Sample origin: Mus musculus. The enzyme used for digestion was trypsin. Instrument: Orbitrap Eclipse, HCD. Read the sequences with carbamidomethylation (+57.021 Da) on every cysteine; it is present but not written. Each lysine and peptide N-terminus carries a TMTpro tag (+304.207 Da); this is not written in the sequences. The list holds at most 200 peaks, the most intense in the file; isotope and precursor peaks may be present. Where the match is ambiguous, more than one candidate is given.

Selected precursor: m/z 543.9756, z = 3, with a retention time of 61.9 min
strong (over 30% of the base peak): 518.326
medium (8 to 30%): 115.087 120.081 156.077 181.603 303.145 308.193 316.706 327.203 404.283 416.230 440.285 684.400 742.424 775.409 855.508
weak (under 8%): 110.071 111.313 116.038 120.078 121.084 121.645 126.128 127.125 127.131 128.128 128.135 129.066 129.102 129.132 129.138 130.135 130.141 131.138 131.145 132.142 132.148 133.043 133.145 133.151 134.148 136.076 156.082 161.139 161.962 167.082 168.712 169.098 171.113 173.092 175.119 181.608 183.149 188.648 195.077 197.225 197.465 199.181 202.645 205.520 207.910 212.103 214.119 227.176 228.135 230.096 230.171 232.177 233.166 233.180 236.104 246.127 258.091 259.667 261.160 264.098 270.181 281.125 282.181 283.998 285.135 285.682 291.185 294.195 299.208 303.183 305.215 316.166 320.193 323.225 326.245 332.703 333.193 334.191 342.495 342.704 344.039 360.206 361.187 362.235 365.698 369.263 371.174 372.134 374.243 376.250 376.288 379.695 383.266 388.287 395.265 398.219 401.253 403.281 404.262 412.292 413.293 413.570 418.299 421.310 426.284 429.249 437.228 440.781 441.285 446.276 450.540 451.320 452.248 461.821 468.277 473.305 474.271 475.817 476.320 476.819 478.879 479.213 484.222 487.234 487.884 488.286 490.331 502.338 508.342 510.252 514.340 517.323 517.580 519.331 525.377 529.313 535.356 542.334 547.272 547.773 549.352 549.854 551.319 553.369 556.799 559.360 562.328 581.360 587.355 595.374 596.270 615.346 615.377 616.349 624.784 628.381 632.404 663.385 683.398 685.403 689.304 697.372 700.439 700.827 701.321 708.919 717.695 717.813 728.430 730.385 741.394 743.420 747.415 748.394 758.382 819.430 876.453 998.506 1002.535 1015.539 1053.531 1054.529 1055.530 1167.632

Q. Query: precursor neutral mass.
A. First m/z − 1.00728, then × 3: 1628.905 Da.

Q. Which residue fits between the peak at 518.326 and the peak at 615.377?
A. The two peaks differ by 97.051; this matches proline (P), residue mass 97.053.

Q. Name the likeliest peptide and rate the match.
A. VNPCIGGVILFH
Estimated confidence: secure

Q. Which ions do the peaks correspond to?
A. Imm-H (110.071), Imm-F (120.081), Imm-F isotope (121.084), reporter ion (126.128), reporter ion (127.125), reporter ion (127.131), reporter ion (128.128), reporter ion (128.135), reporter ion (129.132), reporter ion (129.138), reporter ion (130.135), reporter ion (130.141), reporter ion (131.138), reporter ion (131.145), reporter ion (132.142), reporter ion (132.148), Imm-C(cam) (133.043), reporter ion (133.145), reporter ion (133.151), reporter ion (134.148), y1 (156.077), int(IG) (171.113), int(IL-CO) (199.181), int(NP) (212.103), int(GGV) (214.119), int(IL) (227.176), int(IGG) (228.135), int(PC-CO) (230.096), int(LF-CO) (233.166), int(PC) (258.091), int(LF) (261.160), int(GVI) (270.181), y2-H2O (285.135), y2 (303.145), tag ion (305.215), int(VIL) (326.245), int(IGGV) (327.203), int(PCI) (371.174), int(NPC) (372.134), int(ILF) (374.243), a1 (376.288), int(GVIL) (383.266), y3-H2O (398.219), b1 (404.283), y3 (416.230), a2 (490.331), b2 (518.326), b2 isotope (519.331), y4 (529.313), y10 2+ (556.799), b3 (615.377), y5 (628.381), y7 (742.424), a4 (747.415), b4-NH3 (758.382), b4 (775.409), y8 (855.508), b7 (1002.535), y9 (1015.539)